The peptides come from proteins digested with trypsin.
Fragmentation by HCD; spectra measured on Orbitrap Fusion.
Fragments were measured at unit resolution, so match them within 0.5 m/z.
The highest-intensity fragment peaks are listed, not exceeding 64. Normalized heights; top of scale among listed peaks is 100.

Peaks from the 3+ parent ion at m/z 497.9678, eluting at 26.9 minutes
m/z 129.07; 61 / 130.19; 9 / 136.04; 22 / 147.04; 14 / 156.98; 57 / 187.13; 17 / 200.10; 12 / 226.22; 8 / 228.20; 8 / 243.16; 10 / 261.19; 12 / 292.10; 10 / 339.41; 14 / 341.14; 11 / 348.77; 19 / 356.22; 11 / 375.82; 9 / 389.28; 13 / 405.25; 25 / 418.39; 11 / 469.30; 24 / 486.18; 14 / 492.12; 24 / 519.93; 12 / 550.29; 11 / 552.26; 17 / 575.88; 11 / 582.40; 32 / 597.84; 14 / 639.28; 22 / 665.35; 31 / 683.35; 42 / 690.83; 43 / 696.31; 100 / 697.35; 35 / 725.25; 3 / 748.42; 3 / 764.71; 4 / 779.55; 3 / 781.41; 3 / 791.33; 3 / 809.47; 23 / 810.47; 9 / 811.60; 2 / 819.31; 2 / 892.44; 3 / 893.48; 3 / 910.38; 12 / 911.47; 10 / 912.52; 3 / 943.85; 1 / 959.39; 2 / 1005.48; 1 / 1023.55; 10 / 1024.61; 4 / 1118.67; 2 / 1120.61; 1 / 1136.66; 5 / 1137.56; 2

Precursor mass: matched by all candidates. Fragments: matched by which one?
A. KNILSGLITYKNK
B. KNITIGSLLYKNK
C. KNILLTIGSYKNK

C; KNILLTIGSYKNK.

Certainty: 99%
Ions assigned: 147.04 is y1, 261.19 is y2, 389.28 is y3, 552.26 is y4, 639.28 is y5, 696.31 is y6, 348.77 is y6++, 809.47 is y7, 405.25 is y7++, 910.38 is y8, 1023.55 is y9, 1136.66 is y10, 243.16 is b2, 356.22 is b3, 469.30 is b4, 582.40 is b5, 683.35 is b6, 129.07 is y1-H2O, 791.33 is y7-H2O, 892.44 is y8-H2O, 1118.67 is y10-H2O, 779.55 is b7-NH3, 418.39 is b8-H2O++, 492.12 is precursor-H2O+++, 136.04 is immonium Y, 697.35 is y6 isotope, 810.47 is y7 isotope, 1024.61 is y9 isotope, 1137.56 is y10 isotope